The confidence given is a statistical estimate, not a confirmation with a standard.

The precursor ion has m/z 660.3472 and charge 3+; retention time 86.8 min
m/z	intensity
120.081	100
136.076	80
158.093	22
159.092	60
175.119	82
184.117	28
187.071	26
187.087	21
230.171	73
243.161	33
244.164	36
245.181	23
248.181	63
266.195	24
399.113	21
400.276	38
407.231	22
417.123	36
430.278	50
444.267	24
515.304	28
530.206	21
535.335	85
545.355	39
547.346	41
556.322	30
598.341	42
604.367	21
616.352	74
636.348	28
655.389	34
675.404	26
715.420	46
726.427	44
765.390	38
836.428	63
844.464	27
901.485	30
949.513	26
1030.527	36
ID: [+229.1629]-VDATVEGELAEQYAVR [firm]
Theoretical neutral mass: 1978.0210 Da
Intensity explained: 44%
Bonds covered: 11 of 15
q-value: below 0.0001
Source protein: Protein disulfide-isomerase (Pdi, P54399)
Location: 85-100
Protein's organism: Drosophila melanogaster
Measured neutral mass: 1978.020 Da
Peak identities: immonium Y = 136.076; y1-NH3 = 158.093; y1 = 175.119; intact tag = 230.171; b2 = 444.267; b3 = 515.304; b4-H2O = 598.341; b4 = 616.352; y5 = 636.348; b5 = 715.420; y6 = 765.390; y7 = 836.428; b6 = 844.464; b7 = 901.485; y8 = 949.513; b8 = 1030.527

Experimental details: The sample is from Drosophila melanogaster. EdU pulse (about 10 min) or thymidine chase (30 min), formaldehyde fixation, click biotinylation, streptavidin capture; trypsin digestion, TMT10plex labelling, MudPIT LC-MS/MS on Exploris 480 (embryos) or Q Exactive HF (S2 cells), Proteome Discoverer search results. Recorded for this sample: extract: iPOND streptavidin pull-down of EdU-labelled nascent chromatin; multiplexed conditions: EdU pulse and thymidine chase replicates. The digest was prepared with trypsin. Fragmentation | HCD.